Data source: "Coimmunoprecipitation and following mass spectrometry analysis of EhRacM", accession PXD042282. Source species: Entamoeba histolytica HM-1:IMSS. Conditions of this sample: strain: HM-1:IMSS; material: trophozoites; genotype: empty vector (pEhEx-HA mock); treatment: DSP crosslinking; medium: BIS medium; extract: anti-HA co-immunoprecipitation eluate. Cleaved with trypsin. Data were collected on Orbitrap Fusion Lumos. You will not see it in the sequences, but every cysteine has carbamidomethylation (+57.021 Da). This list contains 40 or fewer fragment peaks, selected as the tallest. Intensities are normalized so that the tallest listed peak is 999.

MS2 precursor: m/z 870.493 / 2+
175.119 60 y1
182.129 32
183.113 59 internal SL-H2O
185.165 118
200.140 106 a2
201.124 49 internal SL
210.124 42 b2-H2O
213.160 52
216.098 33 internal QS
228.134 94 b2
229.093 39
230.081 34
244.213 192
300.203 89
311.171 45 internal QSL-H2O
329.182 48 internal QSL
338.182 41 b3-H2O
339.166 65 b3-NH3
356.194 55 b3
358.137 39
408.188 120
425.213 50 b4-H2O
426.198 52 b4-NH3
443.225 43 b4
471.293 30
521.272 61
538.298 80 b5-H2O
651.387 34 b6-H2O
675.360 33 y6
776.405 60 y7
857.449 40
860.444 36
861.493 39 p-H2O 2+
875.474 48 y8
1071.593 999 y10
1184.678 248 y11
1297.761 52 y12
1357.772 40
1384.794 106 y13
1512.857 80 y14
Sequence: QVQSLLPVVTGAVSWR
Posterior probability: 0.99
Theoretical neutral mass: 1738.9730 Da | Matched intensity: 74% | Backbone bonds with an ion: 9 of 15 | Protein match: AP-1 complex subunit mu-2, putative (EHI_124460, A0A8U0WP62) | Location: 145-160 | Species: Entamoeba histolytica | Order not fixed by the main ion series: Q1-V2, P7-V8, G11-W15